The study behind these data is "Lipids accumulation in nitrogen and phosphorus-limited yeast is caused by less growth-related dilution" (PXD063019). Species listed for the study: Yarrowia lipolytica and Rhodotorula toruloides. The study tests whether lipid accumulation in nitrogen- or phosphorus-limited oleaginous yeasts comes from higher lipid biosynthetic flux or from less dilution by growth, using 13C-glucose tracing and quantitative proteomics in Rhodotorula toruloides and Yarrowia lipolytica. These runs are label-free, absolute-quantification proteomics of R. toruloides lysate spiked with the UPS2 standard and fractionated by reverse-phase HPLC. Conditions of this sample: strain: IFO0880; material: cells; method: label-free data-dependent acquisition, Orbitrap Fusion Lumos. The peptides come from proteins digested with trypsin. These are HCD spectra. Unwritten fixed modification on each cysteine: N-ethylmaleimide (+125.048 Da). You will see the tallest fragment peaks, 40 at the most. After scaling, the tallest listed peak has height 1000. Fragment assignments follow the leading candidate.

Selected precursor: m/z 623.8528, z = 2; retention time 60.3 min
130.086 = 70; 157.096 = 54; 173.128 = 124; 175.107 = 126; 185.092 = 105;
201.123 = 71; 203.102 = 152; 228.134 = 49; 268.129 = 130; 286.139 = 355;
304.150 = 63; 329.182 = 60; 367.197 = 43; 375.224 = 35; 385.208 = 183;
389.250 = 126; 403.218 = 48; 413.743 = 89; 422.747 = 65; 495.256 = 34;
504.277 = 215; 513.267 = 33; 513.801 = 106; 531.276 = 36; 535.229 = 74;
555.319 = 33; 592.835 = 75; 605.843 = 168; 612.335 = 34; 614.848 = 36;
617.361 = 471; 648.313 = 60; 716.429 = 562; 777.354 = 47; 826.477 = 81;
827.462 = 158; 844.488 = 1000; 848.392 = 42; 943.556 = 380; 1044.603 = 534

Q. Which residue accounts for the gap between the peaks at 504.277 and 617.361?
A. The peaks are 113.084 apart, matching leucine or isoleucine (L/I) with residue mass 113.084.

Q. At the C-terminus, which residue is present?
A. Arginine, written R.

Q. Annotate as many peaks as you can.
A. 173.128 TV-CO internal; 175.107 a2; 185.092 b2-H2O; 201.123 TV internal; 203.102 b2; 228.134 VQ internal; 286.139 b3-H2O; 304.150 b3; 329.182 TVQ internal; 375.224 a4; 385.208 b4-H2O; 389.250 y3; 403.218 b4; 413.743 y7-H2O++; 422.747 y7++; 504.277 y4; 513.267 b5-H2O; 513.801 y9-H2O++; 531.276 b5; 612.335 b6-H2O; 614.848 precursor-H2O++; 617.361 y5; 716.429 y6; 826.477 y7-H2O; 827.462 y7-NH3; 844.488 y7; 943.556 y8; 1044.603 y9

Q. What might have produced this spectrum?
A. TTTVQVLDTLR
Assignment confidence: 0.99